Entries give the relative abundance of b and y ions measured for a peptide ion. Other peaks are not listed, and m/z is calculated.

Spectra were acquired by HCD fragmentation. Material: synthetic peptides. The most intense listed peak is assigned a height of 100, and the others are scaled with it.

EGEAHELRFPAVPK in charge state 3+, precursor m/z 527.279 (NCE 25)
147.11=14% <y1>
187.07=7% <b2>
244.17=100% <y2>
256.17=3% <y5^2+>
316.11=7% <b3>
343.23=1% <y3>
407.75=3% <y7^2+>
461.72=3% <b8^2+>
464.29=46% <y8^2+>
511.32=6% <y5>
524.21=4% <b5>
528.81=24% <y9^2+>
535.26=6% <b9^2+>
583.78=4% <b10^2+>
597.34=44% <y10^2+>
619.30=39% <b11^2+>
632.86=38% <y11^2+>
653.25=10% <b6>
658.39=3% <y6>
668.84=87% <b12^2+>
697.38=18% <y12^2+>
717.36=13% <b13^2+>
725.89=25% <y13^2+>

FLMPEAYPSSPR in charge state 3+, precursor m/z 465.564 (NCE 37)
175.12=25% <y1>
261.16=40% <b2>
272.17=11% <y2>
359.20=6% <y3>
446.24=16% <y4>
543.29=100% <y5>
706.35=9% <y6>
777.39=15% <y7>
906.43=5% <y8>

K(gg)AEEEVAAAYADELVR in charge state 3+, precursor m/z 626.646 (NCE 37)
175.12=33% <y1>
274.19=9% <y2>
314.18=7% <b2>
387.27=15% <y3>
400.69=11% <b6^2+>
436.21=13% <b7^2+>
443.22=12% <b3>
471.73=6% <b8^2+>
516.31=49% <y4>
572.27=9% <b4>
631.34=69% <y5>
701.31=65% <b5>
702.38=100% <y6>
800.38=59% <b6>
865.44=94% <y7>
871.42=38% <b7>
936.48=53% <y8>
942.45=16% <b8>
1007.52=28% <y9>
1013.49=16% <b9>
1078.55=12% <y10>

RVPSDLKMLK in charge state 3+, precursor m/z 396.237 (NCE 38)
147.11=43% <y1>
256.18=51% <b2>
260.20=23% <y2>
316.71=3% <y5^2+>
391.24=20% <y3>
440.26=11% <b4>
464.26=4% <b8^2+>
519.33=17% <y4>
555.29=100% <b5>
632.42=3% <y5>
668.37=14% <b6>
796.47=5% <b7>
834.48=1% <y7>

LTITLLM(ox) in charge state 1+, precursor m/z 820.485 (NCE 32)
166.05=68% <y1>
215.14=80% <b2>
279.14=100% <y2>
328.22=53% <b3>
392.22=27% <y3>
429.27=70% <b4>
493.27=22% <y4>
542.35=27% <b5>

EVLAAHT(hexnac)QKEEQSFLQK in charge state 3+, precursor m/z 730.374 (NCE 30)
147.11=10% <y1>
229.12=32% <b2>
275.17=15% <y2>
342.20=12% <b3>
388.26=16% <y3>
413.24=5% <b4>
484.28=3% <b5>
535.32=5% <y4>
621.34=4% <b6>
622.36=13% <y5>
750.41=10% <y6>
879.46=100% <y7>
888.94=4% <y13^2+>
981.00=9% <y15^2+>
1008.50=13% <y8>
1136.59=11% <y9>

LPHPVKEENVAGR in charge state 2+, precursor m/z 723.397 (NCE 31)
175.12=3% <y1>
211.14=3% <b2>
303.18=2% <y3>
348.20=32% <b3>
451.74=4% <y8^2+>
516.29=4% <y5>
544.32=1% <b5>
549.80=31% <y10^2+>
618.33=100% <y11^2+>
645.33=4% <y6>
666.85=15% <y12^2+>
774.37=7% <y7>
902.47=8% <y8>
1001.54=11% <y9>
1098.59=71% <y10>
1235.65=12% <y11>

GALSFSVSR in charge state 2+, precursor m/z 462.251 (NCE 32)
129.07=7% <b2>
175.12=18% <y1>
242.15=8% <b3>
262.15=6% <y2>
329.18=4% <b4>
361.22=9% <y3>
448.25=35% <y4>
595.32=46% <y5>
682.35=100% <y6>
795.44=13% <y7>

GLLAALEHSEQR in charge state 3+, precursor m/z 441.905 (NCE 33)
171.11=42% <b2>
175.12=19% <y1>
284.20=15% <b3>
303.18=48% <y2>
328.66=67% <y5^2+>
355.23=1% <b4>
393.18=24% <y6^2+>
432.22=16% <y3>
449.72=39% <y7^2+>
485.24=68% <y8^2+>
519.25=76% <y4>
520.76=90% <y9^2+>
577.30=32% <y10^2+>
656.31=100% <y5>
785.35=74% <y6>
898.44=25% <y7>
969.47=19% <y8>
1040.51=6% <y9>

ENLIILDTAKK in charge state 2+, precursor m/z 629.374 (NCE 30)
147.11=6% <y1>
244.09=49% <b2>
275.21=7% <y2>
346.24=4% <y3>
357.18=46% <b3>
394.75=1% <y7^2+>
447.29=13% <y4>
451.29=3% <y8^2+>
470.26=13% <b4>
507.83=5% <y9^2+>
562.32=17% <y5>
564.85=4% <y10^2+>
583.34=4% <b5>
675.40=47% <y6>
788.49=100% <y7>
901.57=50% <y8>
1014.66=16% <y9>

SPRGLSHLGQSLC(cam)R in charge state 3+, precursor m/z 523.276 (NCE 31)
175.12=5% <y1>
335.15=4% <y2>
341.19=1% <b3>
368.20=77% <b7^2+>
417.22=5% <y7^2+>
424.74=26% <b8^2+>
448.23=5% <y3>
453.25=15% <b9^2+>
485.75=5% <y8^2+>
511.30=4% <b5>
517.28=25% <b10^2+>
535.27=20% <y4>
560.80=5% <b11^2+>
598.33=24% <b6>
614.32=2% <y11^2+>
617.34=2% <b12^2+>
663.32=15% <y5>
697.35=2% <b13^2+>
720.35=100% <y6>
735.39=39% <b7>
833.43=30% <y7>
905.50=2% <b9>

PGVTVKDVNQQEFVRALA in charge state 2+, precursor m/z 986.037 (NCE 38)
155.08=100% <b2>
254.15=79% <b3>
355.20=48% <b4>
430.28=20% <y4>
454.27=13% <b5>
529.35=9% <y5>
582.36=6% <b6>
676.41=24% <y6>
697.39=9% <b7>
759.41=7% <y13^2+>
796.46=5% <b8>
805.46=14% <y7>
808.94=2% <y14^2+>
849.45=2% <b15^2+>
910.50=2% <b9>
933.52=16% <y8>
941.51=1% <b17^2+>
1061.57=16% <y9>
1175.62=44% <y10>
1274.69=52% <y11>
1389.71=67% <y12>
1517.81=51% <y13>
1616.88=15% <y14>
1717.92=9% <y15>

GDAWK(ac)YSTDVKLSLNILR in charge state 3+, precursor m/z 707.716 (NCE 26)
173.06=5% <b2>
175.12=2% <y1>
244.09=7% <b3>
430.17=8% <b4>
478.82=2% <y8^2+>
515.33=3% <y4>
528.35=13% <y9^2+>
585.86=2% <y10^2+>
600.28=10% <b5>
628.41=2% <y5>
636.39=7% <y11^2+>
679.90=40% <y12^2+>
715.45=13% <y6>
761.44=100% <y13^2+>
828.53=13% <y7>
846.49=92% <y14^2+>
939.53=23% <y15^2+>
956.63=6% <y8>
975.05=7% <y16^2+>

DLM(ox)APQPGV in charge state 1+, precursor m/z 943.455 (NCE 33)
175.11=6% <y2>
229.12=6% <b2>
272.16=100% <y3>
376.15=65% <b3>
400.22=3% <y4>
447.19=25% <b4>
497.27=16% <y5>
544.24=5% <b5>
568.31=6% <y6>
672.30=3% <b6>